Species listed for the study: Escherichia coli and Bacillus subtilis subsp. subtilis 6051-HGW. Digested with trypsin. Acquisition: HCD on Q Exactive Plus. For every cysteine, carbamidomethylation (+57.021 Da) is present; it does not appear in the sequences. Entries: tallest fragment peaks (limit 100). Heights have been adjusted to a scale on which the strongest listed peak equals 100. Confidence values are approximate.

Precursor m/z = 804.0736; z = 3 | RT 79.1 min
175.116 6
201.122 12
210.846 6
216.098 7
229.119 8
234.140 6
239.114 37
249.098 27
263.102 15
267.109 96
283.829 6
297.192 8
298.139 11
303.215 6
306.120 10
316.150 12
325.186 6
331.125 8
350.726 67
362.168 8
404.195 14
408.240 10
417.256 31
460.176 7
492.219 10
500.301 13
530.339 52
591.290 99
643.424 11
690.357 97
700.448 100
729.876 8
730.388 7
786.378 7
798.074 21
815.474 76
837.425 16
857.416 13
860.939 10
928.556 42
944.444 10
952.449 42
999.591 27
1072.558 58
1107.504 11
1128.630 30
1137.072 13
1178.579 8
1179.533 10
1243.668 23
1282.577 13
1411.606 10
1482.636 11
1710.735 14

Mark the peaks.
[(201.122, "internal-LD-CO"), (216.098, "internal-SQ"), (229.119, "internal-LD"), (239.114, "a2"), (249.098, "b2-H2O"), (263.102, "internal-FD"), (267.109, "b2"), (303.215, "y2"), (306.120, "b3-H2O"), (325.186, "internal-GPAV"), (331.125, "internal-DSQ"), (350.726, "y6^2"), (362.168, "internal-VFD"), (408.240, "y7^2"), (417.256, "y3"), (492.219, "b5"), (500.301, "y9^2"), (530.339, "y4"), (591.290, "b6"), (643.424, "y5"), (690.357, "b7"), (700.448, "y6"), (729.876, "y13^2"), (798.074, "p-H2O^3"), (815.474, "y7"), (837.425, "b8"), (860.939, "y15^2"), (928.556, "y8"), (952.449, "b9"), (999.591, "y9"), (1072.558, "y20^2"), (1128.630, "y10"), (1137.072, "y21^2"), (1243.668, "y11"), (1282.577, "b12"), (1411.606, "b13"), (1482.636, "b14"), (1710.735, "b16")]

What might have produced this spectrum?
HEGPAVVFDSQDEALDGIINRK (prob. 0.99)

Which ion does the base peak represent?
The peak at m/z 700.448 is assigned to y6, which represents the last 6 residues (GIINRK), charge 1+.

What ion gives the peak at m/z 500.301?
The ion at m/z 500.301 is y9^2, corresponding to the last 9 residues (ALDGIINRK), charge 2+.

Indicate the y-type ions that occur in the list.
y2, y3, y4, y5, y6, y7, y8, y9, y10, y11, y13, y15, y20 and y21.

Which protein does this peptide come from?
Dihydroxy-acid dehydratase (ilvD, P51785, Bacillus subtilis), residues 404 to 425.